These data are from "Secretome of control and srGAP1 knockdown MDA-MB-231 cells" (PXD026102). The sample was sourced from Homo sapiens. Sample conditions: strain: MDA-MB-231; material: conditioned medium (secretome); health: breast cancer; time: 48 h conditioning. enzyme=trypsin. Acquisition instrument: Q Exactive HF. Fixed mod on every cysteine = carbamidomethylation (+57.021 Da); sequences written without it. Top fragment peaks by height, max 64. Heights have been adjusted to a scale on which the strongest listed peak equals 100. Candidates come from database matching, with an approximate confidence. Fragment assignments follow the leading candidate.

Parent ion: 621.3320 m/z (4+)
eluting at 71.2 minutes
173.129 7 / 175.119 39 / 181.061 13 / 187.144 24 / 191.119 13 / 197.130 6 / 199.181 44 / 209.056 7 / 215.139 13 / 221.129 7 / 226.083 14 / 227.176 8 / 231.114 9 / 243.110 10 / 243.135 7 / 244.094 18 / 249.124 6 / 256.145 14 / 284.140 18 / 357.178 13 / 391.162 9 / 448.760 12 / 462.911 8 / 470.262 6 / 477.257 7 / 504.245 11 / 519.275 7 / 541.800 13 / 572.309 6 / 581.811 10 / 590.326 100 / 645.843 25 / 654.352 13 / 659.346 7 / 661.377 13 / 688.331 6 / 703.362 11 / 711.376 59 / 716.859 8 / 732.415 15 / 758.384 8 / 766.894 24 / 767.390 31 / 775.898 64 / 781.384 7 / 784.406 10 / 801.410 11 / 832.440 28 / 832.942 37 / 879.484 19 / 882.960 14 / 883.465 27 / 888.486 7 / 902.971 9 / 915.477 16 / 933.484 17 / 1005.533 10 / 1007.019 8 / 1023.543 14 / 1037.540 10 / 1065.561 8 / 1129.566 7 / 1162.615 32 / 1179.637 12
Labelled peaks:
175.119 → y1
187.144 → internal-TI-28
197.130 → internal-TI-18
199.181 → a2
215.139 → internal-TI
221.129 → internal-FT-28
226.083 → internal-EN-18
227.176 → b2
231.114 → internal-FT-18
243.110 → internal-NQ
243.135 → internal-IE
244.094 → internal-EN
249.124 → internal-FT
256.145 → internal-PW-28
284.140 → internal-PW
357.178 → internal-IEN
391.162 → internal-GGEF
448.760 → y7^2
470.262 → b5
477.257 → y3-17
541.800 → y8^2
581.811 → y9-17^2
590.326 → y9^2
645.843 → y10-17^2
654.352 → y10^2
661.377 → y5-17
711.376 → y11^2
732.415 → y6-17
766.894 → y12-18^2
767.390 → y12-17^2
775.898 → y12^2
801.410 → b8-18
832.440 → y13^2
832.942 → y13^2 13C
879.484 → y7-17
882.960 → y14^2
883.465 → y14^2 13C
933.484 → y15^2
1007.019 → y16^2
1065.561 → y8-17
1162.615 → y9-17
1179.637 → y9
Top hit: IIGGEFTTIENQPWFAAIYRR
Posterior probability: 0.99
Formula: C116H172N30O31 | Monoisotopic mass: 2481.2805 Da | Mass error: +7.4 ppm | Bonds covered: 12 of 20 | Source protein: Urokinase-type plasminogen activator (PLAU, P00749) | Taxon: Homo sapiens | Measured neutral mass: 2481.299 Da | Residues whose order the peaks leave open: G3-E5, F15-R20